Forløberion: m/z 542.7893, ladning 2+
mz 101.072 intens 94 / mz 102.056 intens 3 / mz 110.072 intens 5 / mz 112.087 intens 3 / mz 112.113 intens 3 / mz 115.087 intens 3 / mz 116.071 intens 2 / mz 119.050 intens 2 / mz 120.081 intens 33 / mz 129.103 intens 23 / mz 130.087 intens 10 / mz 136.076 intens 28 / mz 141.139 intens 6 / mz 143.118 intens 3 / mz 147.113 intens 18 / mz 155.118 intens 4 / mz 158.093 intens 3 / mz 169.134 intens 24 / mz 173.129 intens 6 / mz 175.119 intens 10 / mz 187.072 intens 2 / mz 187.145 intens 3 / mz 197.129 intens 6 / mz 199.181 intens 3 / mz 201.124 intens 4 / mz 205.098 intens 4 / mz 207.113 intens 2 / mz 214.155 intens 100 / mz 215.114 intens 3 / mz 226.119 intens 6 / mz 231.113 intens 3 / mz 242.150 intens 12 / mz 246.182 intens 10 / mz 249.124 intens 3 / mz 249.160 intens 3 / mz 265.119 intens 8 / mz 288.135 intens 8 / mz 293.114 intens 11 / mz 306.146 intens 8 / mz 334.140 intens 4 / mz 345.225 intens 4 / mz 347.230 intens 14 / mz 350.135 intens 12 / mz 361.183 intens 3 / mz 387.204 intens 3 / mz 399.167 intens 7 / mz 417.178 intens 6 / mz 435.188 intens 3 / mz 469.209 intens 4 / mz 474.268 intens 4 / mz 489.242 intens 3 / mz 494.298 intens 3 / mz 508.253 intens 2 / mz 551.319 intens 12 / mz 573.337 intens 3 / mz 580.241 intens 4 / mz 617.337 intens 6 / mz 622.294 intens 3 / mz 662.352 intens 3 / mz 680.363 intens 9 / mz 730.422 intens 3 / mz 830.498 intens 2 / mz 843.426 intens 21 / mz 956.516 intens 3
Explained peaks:
* 147.113 = y1
* 246.182 = y2
* 347.230 = y3
* 494.298 = y4
* 551.319 = y5
* 680.363 = y6
* 843.426 = y7
* 956.516 = y8
* 242.150 = b2
* 129.103 = y1-H2O
* 130.087 = y1-NH3
* 662.352 = y6-H2O
* 387.204 = b3-H2O
* 101.072 = a1
* 214.155 = a2
* 173.129 = internal-TV-CO
* 187.072 = internal-EG
* 201.124 = internal-TV
* 205.098 = internal-GF
* 231.113 = internal-FT-H2O
* 249.124 = internal-FT
* 265.119 = internal-YE-CO
* 288.135 = internal-GFT-H2O
* 293.114 = internal-YE
* 306.146 = internal-GFT
* 334.140 = internal-EGF
* 350.135 = internal-YEG
* 435.188 = internal-EGFT
* 102.056 = imm(E)
* 120.081 = imm(F)
* 136.076 = imm(Y)
Proposed sequence: [Carbamidomethyl]-ALYEGFTVK
Posterior probability: 85%
Also possible: another sequence or form, probability 15%
Mass error: +3.7 ppm | Share of listed intensity explained: 76% | Backbone bonds with an ion: 8 of 8 | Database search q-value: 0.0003 | Protein: Fibrinogen beta chain (FGB, F6PH38) | Protein positions: 358-366 | Species: Equus caballus

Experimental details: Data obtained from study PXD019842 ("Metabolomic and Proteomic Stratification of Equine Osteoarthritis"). The analysed material came from Equus caballus. Conditions of this sample: material: synovial fluid; extract: native (no depletion). The digest was prepared with trypsin. Which instrument? Q Exactive.